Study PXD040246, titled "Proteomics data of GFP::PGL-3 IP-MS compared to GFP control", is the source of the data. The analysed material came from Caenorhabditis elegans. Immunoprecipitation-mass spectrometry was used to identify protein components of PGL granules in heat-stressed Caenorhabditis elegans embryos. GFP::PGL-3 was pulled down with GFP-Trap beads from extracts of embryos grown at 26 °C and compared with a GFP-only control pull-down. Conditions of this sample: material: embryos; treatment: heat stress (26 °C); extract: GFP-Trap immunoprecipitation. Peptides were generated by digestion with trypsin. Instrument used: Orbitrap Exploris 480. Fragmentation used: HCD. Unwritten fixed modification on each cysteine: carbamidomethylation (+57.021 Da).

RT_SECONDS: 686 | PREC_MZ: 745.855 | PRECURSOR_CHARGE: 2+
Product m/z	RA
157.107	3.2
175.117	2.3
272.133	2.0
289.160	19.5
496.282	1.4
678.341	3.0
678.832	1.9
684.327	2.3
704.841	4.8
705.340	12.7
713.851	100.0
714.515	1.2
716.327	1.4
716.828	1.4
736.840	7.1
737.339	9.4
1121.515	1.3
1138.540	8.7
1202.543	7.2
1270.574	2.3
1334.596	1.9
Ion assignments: 157.11 = y1-H2O, 175.12 = y1, 272.13 = y2-NH3, 289.16 = y2, 496.28 = b4, 713.85 = precursor-CH4SO(2+), 736.84 = precursor-H2O(2+), 737.34 = precursor-NH3(2+), 1138.54 = b11-CH4SO, 1202.54 = b11, 1334.60 = y12
Assignment: RPIEVGSSM(ox)NDNR
Match probability: 90%
Chemical formula: C58H99N21O23S
Intensity explained: 83%
Cleavages seen: 4 of 12
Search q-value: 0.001
Source protein: YTH domain-containing protein (C15C6.3, Q9XVT2)
Observed mass: 1489.695 Da